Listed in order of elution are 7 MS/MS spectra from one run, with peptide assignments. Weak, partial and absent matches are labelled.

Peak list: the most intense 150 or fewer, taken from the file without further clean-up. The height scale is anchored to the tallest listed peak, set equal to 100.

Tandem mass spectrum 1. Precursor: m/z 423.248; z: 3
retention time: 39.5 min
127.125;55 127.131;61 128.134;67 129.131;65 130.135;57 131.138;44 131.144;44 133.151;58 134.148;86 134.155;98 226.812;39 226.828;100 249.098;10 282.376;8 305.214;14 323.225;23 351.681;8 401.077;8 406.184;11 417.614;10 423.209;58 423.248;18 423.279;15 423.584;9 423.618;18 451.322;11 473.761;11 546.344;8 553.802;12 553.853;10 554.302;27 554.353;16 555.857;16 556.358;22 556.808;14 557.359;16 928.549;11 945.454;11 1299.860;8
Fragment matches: nothing assigned
Ranked matches: no reliable match

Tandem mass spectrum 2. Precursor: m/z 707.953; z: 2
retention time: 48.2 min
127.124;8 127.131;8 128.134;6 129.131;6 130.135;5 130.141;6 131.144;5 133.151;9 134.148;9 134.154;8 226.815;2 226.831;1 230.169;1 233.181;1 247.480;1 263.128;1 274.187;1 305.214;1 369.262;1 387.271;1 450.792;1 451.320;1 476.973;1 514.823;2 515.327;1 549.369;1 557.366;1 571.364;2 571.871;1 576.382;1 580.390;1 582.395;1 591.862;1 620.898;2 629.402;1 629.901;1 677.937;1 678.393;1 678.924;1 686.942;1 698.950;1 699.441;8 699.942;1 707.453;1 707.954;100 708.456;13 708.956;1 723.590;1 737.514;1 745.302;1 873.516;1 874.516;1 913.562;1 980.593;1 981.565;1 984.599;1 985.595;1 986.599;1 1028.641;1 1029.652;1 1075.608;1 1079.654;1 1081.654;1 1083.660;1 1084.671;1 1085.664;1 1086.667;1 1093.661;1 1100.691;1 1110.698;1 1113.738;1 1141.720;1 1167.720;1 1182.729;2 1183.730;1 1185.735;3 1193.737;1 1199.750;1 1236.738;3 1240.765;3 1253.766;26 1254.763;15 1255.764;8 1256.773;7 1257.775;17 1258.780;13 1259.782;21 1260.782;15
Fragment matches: 127.124 -> reporter ion; 127.131 -> reporter ion; 128.134 -> reporter ion; 129.131 -> reporter ion; 130.135 -> reporter ion; 130.141 -> reporter ion; 131.144 -> reporter ion; 133.151 -> reporter ion; 134.148 -> reporter ion; 134.154 -> reporter ion; 274.187 -> y2; 305.214 -> tag ion; 369.262 -> y3-H2O; 387.271 -> y3; 514.823 -> b4^2; 515.327 -> b4^2 M+1; 571.364 -> b5^2; 620.898 -> b6^2; 678.393 -> y6; 698.950 -> p-H2O^2; 699.441 -> p-NH3^2; 699.942 -> p-NH3^2 M+1; 707.954 -> p^2; 708.456 -> p^2 M+1; 708.956 -> p^2 M+2; 737.514 -> b1; 1028.641 -> b4; 1029.652 -> b4 M+1; 1141.720 -> b5
Ranked matches:
  [+304.2071]-K[+304.2071]FSGIVR: about even, 45%

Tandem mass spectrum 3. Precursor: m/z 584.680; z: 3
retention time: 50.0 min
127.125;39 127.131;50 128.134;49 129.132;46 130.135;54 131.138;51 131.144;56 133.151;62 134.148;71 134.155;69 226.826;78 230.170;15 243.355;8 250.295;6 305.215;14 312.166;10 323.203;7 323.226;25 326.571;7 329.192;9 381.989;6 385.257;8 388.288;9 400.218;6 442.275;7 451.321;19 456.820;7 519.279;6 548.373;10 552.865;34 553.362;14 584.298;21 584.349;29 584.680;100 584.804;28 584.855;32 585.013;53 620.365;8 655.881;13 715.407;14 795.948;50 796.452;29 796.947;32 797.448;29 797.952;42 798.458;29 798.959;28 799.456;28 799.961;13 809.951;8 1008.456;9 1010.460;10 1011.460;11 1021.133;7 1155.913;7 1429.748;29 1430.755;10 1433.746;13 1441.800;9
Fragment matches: nothing assigned
Ranked matches: unassigned

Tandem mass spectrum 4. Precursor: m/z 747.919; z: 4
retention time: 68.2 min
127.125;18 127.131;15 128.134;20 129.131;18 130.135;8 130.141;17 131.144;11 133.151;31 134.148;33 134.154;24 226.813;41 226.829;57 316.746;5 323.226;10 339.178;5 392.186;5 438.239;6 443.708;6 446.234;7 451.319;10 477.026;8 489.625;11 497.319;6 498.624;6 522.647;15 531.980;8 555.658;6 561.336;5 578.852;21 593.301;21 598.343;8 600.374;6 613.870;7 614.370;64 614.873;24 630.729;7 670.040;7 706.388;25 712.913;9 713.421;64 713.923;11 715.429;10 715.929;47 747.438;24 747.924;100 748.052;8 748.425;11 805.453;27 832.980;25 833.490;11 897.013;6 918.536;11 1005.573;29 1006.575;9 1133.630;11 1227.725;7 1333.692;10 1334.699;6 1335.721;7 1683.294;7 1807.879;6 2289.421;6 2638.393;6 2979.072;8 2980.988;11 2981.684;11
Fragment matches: nothing assigned
Ranked matches: unassigned

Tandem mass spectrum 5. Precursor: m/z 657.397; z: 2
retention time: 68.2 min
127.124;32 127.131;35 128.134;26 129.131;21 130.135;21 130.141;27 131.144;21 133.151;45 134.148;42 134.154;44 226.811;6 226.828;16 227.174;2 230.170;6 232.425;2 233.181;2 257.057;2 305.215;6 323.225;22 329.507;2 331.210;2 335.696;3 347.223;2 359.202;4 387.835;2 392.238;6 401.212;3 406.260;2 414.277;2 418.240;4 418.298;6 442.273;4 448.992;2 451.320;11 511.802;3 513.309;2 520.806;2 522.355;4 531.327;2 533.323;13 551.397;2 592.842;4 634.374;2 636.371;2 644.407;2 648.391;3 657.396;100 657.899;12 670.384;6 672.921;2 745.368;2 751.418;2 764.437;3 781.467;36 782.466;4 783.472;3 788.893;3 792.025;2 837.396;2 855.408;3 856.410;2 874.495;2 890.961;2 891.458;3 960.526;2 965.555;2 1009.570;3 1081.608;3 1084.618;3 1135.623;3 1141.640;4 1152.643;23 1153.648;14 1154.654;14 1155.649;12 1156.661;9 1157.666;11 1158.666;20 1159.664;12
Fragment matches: 127.124 -> reporter ion; 127.131 -> reporter ion; 128.134 -> reporter ion; 129.131 -> reporter ion; 130.135 -> reporter ion; 130.141 -> reporter ion; 131.144 -> reporter ion; 133.151 -> reporter ion; 134.148 -> reporter ion; 134.154 -> reporter ion; 305.215 -> tag ion; 331.210 -> y3; 392.238 -> b4^2; 401.212 -> y4-NH3; 418.240 -> y4; 418.298 -> b1; 511.802 -> b7-H2O^2; 513.309 -> y5-H2O; 520.806 -> b7^2; 531.327 -> y5; 533.323 -> b2; 644.407 -> y6; 648.391 -> p-H2O^2; 657.396 -> p^2; 657.899 -> p^2 M+1; 670.384 -> b3; 764.437 -> y7-NH3; 781.467 -> y7; 782.466 -> y7 M+1; 783.472 -> y7 M+2
Ranked matches:
  [+304.2071]-LDHLLSGVR: highly likely, 95%

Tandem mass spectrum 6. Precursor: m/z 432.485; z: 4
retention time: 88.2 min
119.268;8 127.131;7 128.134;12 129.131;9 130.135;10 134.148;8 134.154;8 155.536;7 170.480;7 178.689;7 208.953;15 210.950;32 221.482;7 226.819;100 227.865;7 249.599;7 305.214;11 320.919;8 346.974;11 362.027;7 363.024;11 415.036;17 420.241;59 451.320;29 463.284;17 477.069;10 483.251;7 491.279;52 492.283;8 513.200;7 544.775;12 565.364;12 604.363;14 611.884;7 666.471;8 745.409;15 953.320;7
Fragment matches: nothing assigned
Ranked matches: not identified

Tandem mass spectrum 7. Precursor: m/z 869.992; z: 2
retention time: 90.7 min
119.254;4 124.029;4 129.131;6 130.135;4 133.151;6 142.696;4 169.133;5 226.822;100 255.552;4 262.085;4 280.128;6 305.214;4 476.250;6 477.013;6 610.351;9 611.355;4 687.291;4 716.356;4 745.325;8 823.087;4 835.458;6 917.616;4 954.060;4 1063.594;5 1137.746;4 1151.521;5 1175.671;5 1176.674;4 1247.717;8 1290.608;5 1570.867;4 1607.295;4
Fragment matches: nothing assigned
Ranked matches: no confident match

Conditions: Biological source: Bdellovibrio bacteriovorus HD100. Experimental condition: strain: HD100 and K-12 MG1655; material: cell pellet; genotype: wild type; medium: Ca/HEPES buffer. The proteins were cleaved with trypsin. The mass spectrometer was Orbitrap Fusion Lumos.